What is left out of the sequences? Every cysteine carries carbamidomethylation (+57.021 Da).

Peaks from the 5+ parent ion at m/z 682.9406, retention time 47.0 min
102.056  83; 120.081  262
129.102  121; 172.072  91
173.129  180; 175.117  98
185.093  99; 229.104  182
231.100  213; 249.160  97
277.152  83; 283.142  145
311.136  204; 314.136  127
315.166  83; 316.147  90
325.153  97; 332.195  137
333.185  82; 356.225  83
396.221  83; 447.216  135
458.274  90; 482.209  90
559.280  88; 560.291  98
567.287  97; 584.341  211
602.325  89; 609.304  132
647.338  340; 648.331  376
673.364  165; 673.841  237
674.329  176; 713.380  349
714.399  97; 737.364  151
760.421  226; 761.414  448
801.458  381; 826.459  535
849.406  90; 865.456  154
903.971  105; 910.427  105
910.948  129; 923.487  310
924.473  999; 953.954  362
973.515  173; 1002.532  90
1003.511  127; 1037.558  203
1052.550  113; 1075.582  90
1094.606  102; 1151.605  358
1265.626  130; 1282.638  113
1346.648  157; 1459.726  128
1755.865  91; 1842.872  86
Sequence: KQVEVELFTETTVSGSSEITENHKQSM[Oxidation]SLR 99%
Modified residues: oxidation on M27
Calculated mass: 3409.6671 Da
Matched intensity: 36%
Measured neutral mass: 3409.667 Da
Residues whose order the peaks leave open: K1-V3, E4-V5, F8-E10, T11-V13, G15-S16, S17-E18, T20-N22, S26-L29
Explained peaks: 175.117 = y1; 609.304 = y5; 737.364 = y6; 865.456 = y7; 1002.532 = y8; 1346.648 = y11; 673.841 = y11++; 1459.726 = y12; 559.280 = y14+++; 910.427 = y16++; 953.954 = y17++; 356.225 = b3; 584.341 = b5; 713.380 = b6; 826.459 = b7; 602.325 = b10++; 849.406 = b23+++; 458.274 = y4-CH4SO; 673.364 = y6-CH4SO; 801.458 = y7-CH4SO; 1755.865 = y16-CH4SO; 120.081 = b2-H2O++; 102.056 = imm(E)

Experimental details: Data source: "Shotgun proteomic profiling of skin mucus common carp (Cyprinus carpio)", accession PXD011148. Species sampled: Cyprinus carpio. Conditions of this sample: material: skin mucus; treatment: Ichthyophthirius multifiliis exposure by cohabitation; time: 1 day post-exposure; group: exposed 1 day. Peptides were generated by digestion with trypsin. The data come from TripleTOF 5600.